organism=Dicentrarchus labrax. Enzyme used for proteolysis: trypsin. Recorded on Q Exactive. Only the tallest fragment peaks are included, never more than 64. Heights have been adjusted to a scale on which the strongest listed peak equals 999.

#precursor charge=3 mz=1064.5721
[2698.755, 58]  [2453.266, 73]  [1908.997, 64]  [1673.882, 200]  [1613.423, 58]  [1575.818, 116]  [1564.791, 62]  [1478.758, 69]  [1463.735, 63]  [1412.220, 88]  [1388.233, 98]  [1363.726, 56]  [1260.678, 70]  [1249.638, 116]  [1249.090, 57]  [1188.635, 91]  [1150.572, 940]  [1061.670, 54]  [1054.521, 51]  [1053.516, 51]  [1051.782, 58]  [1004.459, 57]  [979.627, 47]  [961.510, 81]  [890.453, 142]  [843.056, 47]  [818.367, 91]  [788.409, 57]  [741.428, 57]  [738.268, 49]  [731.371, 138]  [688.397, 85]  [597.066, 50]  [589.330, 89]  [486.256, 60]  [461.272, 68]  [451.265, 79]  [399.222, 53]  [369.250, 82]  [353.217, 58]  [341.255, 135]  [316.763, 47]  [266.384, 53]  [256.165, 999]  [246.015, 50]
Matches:
1) ALALPSLTSQPHQVLASDLVPYSDVQQVSK - 0.90
Molecular formula: C142H231N37O46
Calculated mass: 3190.6874 Da
Precursor mass error: +2.2 ppm
Bonds covered: 10 of 29
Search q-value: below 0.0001
Identified fragments:
256.165 → b3
341.255 → a4
369.250 → b4
399.222 → internal PSLT
461.272 → y4
486.256 → internal PSLTS
589.330 → y5
688.397 → y6
890.453 → y8
1053.516 → y9
1054.521 → y9 iso1
1150.572 → y10
1249.638 → y11
1412.220 → y26²⁺
1564.791 → y14